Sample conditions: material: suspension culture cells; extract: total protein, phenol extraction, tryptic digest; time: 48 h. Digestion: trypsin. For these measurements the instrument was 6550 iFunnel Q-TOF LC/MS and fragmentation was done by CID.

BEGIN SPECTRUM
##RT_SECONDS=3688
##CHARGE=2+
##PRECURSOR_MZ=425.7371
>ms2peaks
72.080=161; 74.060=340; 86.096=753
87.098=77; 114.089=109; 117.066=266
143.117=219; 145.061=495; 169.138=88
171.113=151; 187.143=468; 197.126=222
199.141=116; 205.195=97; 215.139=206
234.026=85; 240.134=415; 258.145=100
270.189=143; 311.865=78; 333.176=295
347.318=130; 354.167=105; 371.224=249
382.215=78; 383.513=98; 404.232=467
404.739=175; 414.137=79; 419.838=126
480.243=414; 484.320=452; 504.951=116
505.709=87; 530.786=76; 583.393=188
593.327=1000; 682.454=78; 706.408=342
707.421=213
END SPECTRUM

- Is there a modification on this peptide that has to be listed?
  Yes, it bears carbamylation on the N-terminus.

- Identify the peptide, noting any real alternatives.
  (carb)-TLLFGEK [probable, 90%]

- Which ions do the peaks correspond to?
  imm T = 74.060; imm L/I = 86.096; a1 = 117.066; b1 = 145.061; b2-H2O = 240.134; b2 = 258.145; y3 = 333.176; b3 = 371.224; y4 = 480.243; y5 = 593.327; y6 = 706.408